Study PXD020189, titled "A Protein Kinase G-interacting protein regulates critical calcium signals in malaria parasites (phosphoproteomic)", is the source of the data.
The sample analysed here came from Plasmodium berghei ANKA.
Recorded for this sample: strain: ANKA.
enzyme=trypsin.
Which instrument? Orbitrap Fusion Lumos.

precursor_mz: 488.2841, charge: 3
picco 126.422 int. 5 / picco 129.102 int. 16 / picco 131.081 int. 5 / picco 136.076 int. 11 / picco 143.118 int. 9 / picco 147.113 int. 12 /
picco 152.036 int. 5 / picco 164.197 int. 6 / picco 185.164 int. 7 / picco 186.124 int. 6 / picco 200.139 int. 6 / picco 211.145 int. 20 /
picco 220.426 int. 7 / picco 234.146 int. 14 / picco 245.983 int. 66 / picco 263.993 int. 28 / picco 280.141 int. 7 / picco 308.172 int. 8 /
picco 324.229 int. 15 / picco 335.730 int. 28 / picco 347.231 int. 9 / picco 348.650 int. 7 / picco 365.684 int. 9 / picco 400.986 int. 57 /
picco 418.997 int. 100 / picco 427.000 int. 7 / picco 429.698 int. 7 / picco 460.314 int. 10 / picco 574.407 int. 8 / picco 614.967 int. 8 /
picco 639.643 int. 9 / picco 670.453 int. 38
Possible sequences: {"GIHNVNGTPLIISK": "90%"}
Modifications: none
Formula: C65H111N19O19
Precursor mass error: +0.1 ppm
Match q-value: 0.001
From protein: NTF2 domain-containing protein (PBANKA_1019700, A0A509AKT3)
Residues whose order the peaks leave open: G1-H3, N4-T8, P9-L10
Explained peaks: 129.102 = y1-H2O | 143.118 = a2 | 147.113 = y1 | 234.146 = y2 | 308.172 = b3 | 324.229 = internal PLI | 335.730 = y6(2+) | 347.231 = y3 | 460.314 = y4 | 670.453 = y6